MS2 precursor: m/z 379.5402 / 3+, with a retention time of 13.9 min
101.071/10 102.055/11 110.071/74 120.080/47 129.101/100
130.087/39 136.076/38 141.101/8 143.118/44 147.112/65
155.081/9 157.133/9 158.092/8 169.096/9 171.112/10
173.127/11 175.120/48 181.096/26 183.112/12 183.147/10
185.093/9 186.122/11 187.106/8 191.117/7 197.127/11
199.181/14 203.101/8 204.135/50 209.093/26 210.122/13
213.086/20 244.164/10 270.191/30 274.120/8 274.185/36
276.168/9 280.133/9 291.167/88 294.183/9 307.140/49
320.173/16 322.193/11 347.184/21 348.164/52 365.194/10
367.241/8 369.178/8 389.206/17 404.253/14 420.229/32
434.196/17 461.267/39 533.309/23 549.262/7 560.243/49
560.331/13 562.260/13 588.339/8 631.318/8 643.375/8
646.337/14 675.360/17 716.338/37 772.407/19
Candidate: QVHPDVGISGK (secure, 99%)
Modified residues: none
Calculated mass: 1135.5986 Da
Precursor error: +0.2 ppm
Cleavages seen: 8 of 10
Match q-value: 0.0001
Protein match: Histone H2B.4 (At2g37470, Q9ZUS0)
Location: 62-72
Species: Arabidopsis thaliana
Explained peaks: 101.071 = a1 | 110.071 = imm H | 129.101 = y1-18 | 130.087 = y1-17 | 143.118 = int GI-28 | 147.112 = y1 | 171.112 = int GI | 185.093 = int PD-28 | 186.122 = y2-18 | 187.106 = y2-17 | 204.135 = y2 | 210.122 = b2-18 | 213.086 = int PD | 280.133 = b5-18^2 | 291.167 = y3 | 347.184 = b3-18 | 348.164 = b3-17 | 365.194 = b3 | 369.178 = int PDVG | 404.253 = y4 | 461.267 = y5 | 560.243 = b5-17 | 560.331 = y6 | 675.360 = y7 | 716.338 = b7-17 | 772.407 = y8

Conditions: Sample: Arabidopsis thaliana. Enzymatic digestion was performed using trypsin. MS instrument: Q Exactive Plus.